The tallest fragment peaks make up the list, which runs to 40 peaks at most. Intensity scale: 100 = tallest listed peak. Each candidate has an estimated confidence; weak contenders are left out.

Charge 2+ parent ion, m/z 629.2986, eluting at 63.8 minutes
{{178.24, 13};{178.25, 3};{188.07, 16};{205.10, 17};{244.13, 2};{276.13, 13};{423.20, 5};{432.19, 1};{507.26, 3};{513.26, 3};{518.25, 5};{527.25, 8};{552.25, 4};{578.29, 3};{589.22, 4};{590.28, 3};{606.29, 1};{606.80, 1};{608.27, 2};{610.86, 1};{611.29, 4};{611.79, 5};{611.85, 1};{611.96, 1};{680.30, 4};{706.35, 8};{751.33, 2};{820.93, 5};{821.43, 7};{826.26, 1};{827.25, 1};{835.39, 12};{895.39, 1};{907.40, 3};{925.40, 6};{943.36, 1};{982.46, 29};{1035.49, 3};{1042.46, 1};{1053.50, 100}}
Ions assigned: 205.10 is y1 +W, 276.13 is y2 +A, 423.20 is y3 +F, 552.25 is y4 +E, 680.30 is y5 +Q, 751.33 is y6 +A, 895.39 is y8 +GS, 1042.46 is y9 +F, 507.26 is b5, 578.29 is b6 +A, 706.35 is b7 +Q, 835.39 is b8 +E, 982.46 is b9 +F, 1053.50 is b10 +A, 527.25 is b10++, 1035.49 is b10-H2O, 518.25 is b10-H2O++
Potential peptides:
#1 KSFGSAQEFAW (confidence 99%)
Modified residues: none; Elemental formula: C59H80N14O17; Theoretical neutral mass: 1256.5826 Da; Error: +0.0 ppm; Cleavages seen: 8 of 10; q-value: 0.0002; Protein match: Coatomer subunit beta' (COPB2, P35606); Residues: 386-396; Observed mass: 1256.583 Da; Order not fixed by the main ion series: K1-S2, G4-S5

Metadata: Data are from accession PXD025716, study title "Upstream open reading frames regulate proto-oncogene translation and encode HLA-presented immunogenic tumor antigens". This one is from Homo sapiens. The sample: material: CD34-enriched hematopoietic progenitor cells from mobilized blood; clinical group: benign (no hematological malignancy); extract: HLA class I peptides (W6/32 immunoaffinity); method: nano-LC-MS/MS, Orbitrap Fusion Lumos, CID, positive. Sample preparation did not include digestion with a protease. The peptide ions were fragmented by CID.